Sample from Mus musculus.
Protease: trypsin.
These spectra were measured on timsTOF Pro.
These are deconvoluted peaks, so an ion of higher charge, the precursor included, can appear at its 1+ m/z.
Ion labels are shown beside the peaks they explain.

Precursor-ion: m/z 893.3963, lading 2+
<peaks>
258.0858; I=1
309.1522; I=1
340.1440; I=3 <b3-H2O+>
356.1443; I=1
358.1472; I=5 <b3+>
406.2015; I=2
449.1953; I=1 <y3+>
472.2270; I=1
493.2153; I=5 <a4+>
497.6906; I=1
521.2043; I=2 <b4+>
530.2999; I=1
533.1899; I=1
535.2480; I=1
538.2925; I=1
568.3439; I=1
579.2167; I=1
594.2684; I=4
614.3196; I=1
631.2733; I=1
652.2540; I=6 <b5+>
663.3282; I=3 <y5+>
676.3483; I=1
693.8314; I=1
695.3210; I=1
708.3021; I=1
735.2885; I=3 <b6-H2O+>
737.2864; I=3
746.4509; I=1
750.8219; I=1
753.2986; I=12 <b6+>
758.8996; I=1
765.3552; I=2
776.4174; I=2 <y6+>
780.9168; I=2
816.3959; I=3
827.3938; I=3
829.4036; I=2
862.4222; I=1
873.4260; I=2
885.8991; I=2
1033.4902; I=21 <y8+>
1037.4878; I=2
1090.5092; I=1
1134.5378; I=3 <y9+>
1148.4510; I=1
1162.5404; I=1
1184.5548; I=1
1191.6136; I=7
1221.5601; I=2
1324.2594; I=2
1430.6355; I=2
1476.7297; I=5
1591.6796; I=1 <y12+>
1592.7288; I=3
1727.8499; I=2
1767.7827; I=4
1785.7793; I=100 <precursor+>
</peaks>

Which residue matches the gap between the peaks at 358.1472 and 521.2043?
The gap equals 163.0571 and corresponds to tyrosine (Y), which has a residue mass of 163.0633.

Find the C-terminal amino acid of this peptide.
R = arginine.

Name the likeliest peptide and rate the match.
- HGYYMTPC[Carbamidomethyl]ILTNC[Carbamidomethyl]R, 99%

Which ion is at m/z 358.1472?
Peak m/z 358.1472 -> b3+: the first 3 residues (HGY), charge 1+.

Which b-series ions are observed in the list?
b3, b4, b5 and b6.

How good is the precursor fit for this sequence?
Computed m/z 893.3971, giving -0.9 ppm error.

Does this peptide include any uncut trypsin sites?
No missed sites.